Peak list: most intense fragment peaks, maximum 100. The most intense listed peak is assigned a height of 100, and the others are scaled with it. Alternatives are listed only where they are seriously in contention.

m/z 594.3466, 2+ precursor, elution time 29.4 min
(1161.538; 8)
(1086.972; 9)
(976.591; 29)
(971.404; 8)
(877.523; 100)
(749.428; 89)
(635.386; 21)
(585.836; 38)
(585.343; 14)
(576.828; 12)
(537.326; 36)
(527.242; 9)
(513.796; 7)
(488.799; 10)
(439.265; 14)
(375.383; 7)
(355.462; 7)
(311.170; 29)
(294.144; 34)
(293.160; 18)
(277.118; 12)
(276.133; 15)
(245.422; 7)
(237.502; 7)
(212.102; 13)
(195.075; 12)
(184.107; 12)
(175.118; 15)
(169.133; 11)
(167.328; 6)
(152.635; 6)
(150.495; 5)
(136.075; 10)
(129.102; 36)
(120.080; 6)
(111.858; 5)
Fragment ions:
175.118: y1+
635.386: y5+
749.428: y6+
877.523: y7+
976.591: y8+
488.799: y8++
537.326: y9++
212.102: b2+
311.170: b3+
439.265: b4+
195.075: b2-NH3+
293.160: b3-H2O+
294.144: b3-NH3+
184.107: a2+
585.343: p-H2O++
585.836: p-NH3++
120.080: F immonium
Candidates:
1. NPVKNSLLFR 99%
Mods: none; Calculated monoisotopic mass: 1186.6822 Da; Bonds covered: 6 of 9; From protein: Aspartate--tRNA ligase (aspS, A5FKJ2); Organism: Flavobacterium johnsoniae

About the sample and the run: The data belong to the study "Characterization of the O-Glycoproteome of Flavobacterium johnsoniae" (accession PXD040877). Sample origin: Flavobacterium johnsoniae UW101. Sample details: strain: UW101; extract: SDS-PAGE gel bands, trypsin digest. The peptides come from proteins digested with trypsin. Instrument used: Orbitrap Fusion Lumos.